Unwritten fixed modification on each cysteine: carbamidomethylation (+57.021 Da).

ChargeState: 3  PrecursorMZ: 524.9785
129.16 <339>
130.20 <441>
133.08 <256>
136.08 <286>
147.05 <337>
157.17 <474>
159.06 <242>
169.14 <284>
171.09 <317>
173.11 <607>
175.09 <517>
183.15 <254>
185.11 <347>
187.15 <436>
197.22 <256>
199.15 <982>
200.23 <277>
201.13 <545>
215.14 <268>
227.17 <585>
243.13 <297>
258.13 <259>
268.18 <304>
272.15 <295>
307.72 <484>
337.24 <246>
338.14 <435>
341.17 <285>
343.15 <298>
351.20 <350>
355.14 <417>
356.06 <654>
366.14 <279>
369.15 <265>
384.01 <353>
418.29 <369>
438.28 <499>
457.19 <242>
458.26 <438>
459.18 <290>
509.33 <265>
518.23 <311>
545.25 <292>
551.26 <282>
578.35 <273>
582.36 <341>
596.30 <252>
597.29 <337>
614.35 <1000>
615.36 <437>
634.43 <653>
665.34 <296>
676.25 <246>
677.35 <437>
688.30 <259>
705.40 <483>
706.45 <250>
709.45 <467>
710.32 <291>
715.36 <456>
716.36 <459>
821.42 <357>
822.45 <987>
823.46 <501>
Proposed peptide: LSATLGTTLTPVATVK
ID confidence: very likely, 90%
Chemical formula: C70H125N17O23; Precursor mass error: +0.2 ppm; Observed mass: 1571.914 Da; Order taken from the database: L1-S2, T4-L9, P11-V12, A13-V15
Assigned peaks:
| m/z | ion |
|---|---|
| 147.05 | y1 |
| 173.11 | a2 |
| 183.15 | b2-H2O |
| 201.13 | b2 |
| 272.15 | b3 |
| 418.29 | y4 |
| 578.35 | b12^2+ |
| 596.30 | y6-H2O |
| 614.35 | y6 |
| 615.36 | y6 isotope |
| 715.36 | y7 |

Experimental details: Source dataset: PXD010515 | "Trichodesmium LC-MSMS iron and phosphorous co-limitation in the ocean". Sample origin: Trichodesmium erythraeum IMS101. Conditions of this sample: strain: IMS101. The peptides come from proteins digested with trypsin. For these measurements the instrument was Orbitrap Fusion. Fragment masses are of low resolution, good to about 0.5 m/z.